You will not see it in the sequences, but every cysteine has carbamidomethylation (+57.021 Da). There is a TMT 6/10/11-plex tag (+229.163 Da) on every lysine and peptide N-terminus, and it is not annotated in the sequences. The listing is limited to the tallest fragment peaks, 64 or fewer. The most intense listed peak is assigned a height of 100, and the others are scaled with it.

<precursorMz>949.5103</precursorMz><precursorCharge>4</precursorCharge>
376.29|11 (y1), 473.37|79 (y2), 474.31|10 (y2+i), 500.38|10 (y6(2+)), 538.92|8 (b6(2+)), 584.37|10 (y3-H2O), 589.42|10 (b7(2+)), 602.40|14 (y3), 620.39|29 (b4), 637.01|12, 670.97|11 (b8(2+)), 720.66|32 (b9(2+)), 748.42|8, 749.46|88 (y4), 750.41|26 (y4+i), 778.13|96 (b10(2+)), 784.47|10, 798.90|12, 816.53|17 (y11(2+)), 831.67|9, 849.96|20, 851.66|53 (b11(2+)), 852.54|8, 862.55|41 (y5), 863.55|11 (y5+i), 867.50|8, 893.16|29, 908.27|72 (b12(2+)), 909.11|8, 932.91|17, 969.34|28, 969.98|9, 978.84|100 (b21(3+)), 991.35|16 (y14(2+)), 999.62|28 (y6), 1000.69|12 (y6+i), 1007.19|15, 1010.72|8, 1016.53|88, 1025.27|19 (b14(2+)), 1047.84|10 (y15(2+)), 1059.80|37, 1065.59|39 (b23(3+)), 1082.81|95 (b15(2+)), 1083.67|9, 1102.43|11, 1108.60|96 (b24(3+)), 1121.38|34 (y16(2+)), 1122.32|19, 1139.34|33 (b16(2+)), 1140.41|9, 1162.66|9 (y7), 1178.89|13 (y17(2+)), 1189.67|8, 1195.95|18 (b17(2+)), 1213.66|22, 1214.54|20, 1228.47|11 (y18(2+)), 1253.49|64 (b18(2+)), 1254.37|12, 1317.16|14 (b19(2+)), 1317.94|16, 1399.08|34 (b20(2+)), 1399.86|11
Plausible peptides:
* FAGDKVTYVDFLAYDILDQYHIFEPK (prob. 99%)
Modifications: only the fixed ones
Chemical formula: C173[13C]12H271N34[15N]3O48
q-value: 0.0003
Neutral mass: 3794.012 Da
Peptide ends: one end was not made by the enzyme
Residues whose order the peaks leave open: F1-D4, K5-V6, A13-Y14

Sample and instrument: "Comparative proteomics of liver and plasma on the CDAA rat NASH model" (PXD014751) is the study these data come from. Organism of origin: Rattus norvegicus. The sample: strain: Han Wistar (RjHan:WI); time: 12 weeks on diet; diet: CDAA and CSAA animals mixed in one TMT plex. The proteins underwent trypsin digestion. MS instrument: Orbitrap Fusion Lumos | fragmentation: CID. Fragment m/z values are accurate only to about 0.5.